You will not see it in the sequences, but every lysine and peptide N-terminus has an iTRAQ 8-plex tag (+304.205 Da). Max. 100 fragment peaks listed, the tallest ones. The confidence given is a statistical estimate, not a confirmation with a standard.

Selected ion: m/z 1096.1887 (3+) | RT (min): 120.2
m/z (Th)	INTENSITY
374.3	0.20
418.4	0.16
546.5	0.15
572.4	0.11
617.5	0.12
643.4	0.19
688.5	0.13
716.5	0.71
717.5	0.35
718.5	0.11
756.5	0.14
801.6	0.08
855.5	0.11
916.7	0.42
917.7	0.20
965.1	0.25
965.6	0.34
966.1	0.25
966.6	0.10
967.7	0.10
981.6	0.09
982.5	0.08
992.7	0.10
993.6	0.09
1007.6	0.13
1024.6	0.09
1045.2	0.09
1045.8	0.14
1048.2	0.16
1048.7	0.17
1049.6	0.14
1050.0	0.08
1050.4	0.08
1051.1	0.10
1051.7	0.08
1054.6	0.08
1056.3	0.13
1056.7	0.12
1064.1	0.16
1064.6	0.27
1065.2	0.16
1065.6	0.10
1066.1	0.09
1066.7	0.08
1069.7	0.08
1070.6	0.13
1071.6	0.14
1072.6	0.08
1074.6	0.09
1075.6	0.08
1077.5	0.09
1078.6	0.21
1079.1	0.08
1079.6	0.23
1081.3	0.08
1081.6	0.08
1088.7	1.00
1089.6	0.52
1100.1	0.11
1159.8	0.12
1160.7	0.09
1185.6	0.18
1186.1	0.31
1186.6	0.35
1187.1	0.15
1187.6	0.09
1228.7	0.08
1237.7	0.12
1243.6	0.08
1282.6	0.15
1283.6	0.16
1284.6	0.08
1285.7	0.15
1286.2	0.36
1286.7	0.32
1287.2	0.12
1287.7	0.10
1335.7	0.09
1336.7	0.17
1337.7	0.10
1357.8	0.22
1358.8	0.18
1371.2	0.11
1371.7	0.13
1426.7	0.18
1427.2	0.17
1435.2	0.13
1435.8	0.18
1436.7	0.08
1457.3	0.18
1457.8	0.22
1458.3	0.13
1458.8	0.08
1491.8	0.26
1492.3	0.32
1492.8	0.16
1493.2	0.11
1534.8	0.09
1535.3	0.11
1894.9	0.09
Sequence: LQAALDN(deam)EAGGRPAMEPGN(deam)GSLDLGGDAAGR
Posterior probability: 35%
Observed mass: 3285.544 Da
Marked peaks:
mz,ion
1088.7,y12
716.5,y8
1089.6,y12 iso1
916.7,b6
1286.2,b23++
717.5,y8 iso1
965.6,b16++
1492.3,b28++
1186.1,y25++
1357.8,y15
917.7,b6 iso1
374.3,y4
1185.6,y13-H2O
1457.3,b27++
1358.8,y15 iso1
1064.1,y23++
418.4,b1
546.5,b2
1071.6,y12-NH3
688.5,b4
1070.6,y12-H2O
1435.2,y30++
617.5,b3
1100.1,b19++
1371.2,y29++ or b25++
1335.7,y28++
801.6,b5
1243.6,y26++ or y14-NH3
1072.6,y12-NH3 iso1
1228.7,b22++

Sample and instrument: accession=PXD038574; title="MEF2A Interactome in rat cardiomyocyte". The origin of the sample is Rattus norvegicus. Digest: trypsin. MS/MS on Orbitrap Fusion, fragmentation by CID. Expect fragment mass errors of up to 0.5 m/z.